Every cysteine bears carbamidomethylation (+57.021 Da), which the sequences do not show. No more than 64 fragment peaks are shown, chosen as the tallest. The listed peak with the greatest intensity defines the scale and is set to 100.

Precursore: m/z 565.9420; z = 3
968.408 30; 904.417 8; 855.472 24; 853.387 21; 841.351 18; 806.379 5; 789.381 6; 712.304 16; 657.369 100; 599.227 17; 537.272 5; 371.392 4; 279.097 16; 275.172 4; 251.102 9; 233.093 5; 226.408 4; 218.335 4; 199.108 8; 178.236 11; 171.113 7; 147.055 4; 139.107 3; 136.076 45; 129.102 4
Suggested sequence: AHNM(ox)ELEPTPGNTLR
Estimated confidence: strong
Not ruled out: -
Modified residues: oxidation on M4
Calculated mass: 1694.8046 Da
Precursor error: -0.3 ppm
Intensity explained: 50%
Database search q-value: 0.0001
Marked peaks: 657.37 [y_6], 855.47 [y_8], 599.23 [b_5], 712.30 [b_6], 841.35 [b_7], 171.11 [int(PT-28)], 199.11 [int(PT)]

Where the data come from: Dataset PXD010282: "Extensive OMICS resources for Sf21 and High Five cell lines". The study covers Spodoptera frugiperda and Trichoplusia ni. Conditions of this sample: strain: High Five; material: cells; extract: tryptic peptides, high pH reversed-phase prefractionated; method: MaxQuant Andromeda peak list, HCD FTMS. Digestion protease: trypsin. Note that fragments of known charge are reported as if singly charged.